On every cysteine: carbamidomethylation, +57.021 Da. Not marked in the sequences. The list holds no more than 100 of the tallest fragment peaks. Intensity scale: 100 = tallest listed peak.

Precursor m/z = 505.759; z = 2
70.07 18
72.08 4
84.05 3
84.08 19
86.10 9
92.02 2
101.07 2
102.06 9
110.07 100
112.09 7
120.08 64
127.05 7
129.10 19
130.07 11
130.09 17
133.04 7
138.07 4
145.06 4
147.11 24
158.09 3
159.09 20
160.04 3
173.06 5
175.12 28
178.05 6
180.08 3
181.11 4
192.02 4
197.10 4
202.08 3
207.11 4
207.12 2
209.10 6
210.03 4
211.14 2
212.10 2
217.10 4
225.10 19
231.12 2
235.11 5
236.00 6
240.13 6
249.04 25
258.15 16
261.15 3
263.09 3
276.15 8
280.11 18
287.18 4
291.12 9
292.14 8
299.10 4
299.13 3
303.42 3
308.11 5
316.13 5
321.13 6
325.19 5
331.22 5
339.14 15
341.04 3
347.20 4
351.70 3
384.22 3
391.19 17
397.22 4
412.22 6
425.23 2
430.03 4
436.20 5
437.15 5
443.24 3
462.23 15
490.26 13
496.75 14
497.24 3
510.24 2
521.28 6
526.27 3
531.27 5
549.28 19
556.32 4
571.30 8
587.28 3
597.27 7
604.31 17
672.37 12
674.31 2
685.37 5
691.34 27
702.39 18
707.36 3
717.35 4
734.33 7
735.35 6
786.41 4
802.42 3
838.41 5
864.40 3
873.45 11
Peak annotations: 70.07 is immonium P, 84.05 is immonium E-H2O, 84.08 is immonium K-NH3, 86.10 is immonium L/I, 102.06 is immonium E, 110.07 is immonium H, 129.10 is y1-H2O, 130.09 is y1-NH3, 147.11 is y1, 159.09 is immonium W, 197.10 is a2, 225.10 is b2, 258.15 is y2-H2O, 276.15 is y2, 299.13 is int(SNP), 321.13 is b3-H2O, 325.19 is int(NPL), 339.14 is b3, 397.22 is int(PLW), 412.22 is int(SNPL), 436.20 is b4, 462.23 is y3, 496.75 is p-H2O²⁺, 497.24 is p-NH3²⁺, 521.28 is a5, 526.27 is int(PLWE), 531.27 is b5-H2O, 549.28 is b5, 672.37 is y5, 717.35 is b6-H2O, 786.41 is y6, 864.40 is b7, 873.45 is y7
Suggested sequence: HSNPLWEK, 0.99
Chemical formula: C46H67N13O13 | Monoisotopic mass: 1009.4981 Da | Explained intensity: 47% | Bond coverage: 7 of 7 | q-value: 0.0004 | Protein: Nitrite oxidoreductase, alpha subunit (nxrA, A0A0S4KRS1) | Position in protein: 896-903 | Organism: Candidatus Nitrospira

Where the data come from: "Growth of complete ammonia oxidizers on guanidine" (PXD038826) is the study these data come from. Taxonomy: Candidatus Nitrospira inopinata. Protease for the digest: trypsin. The measurements used Q Exactive HF as the mass spectrometer and HCD for fragmentation.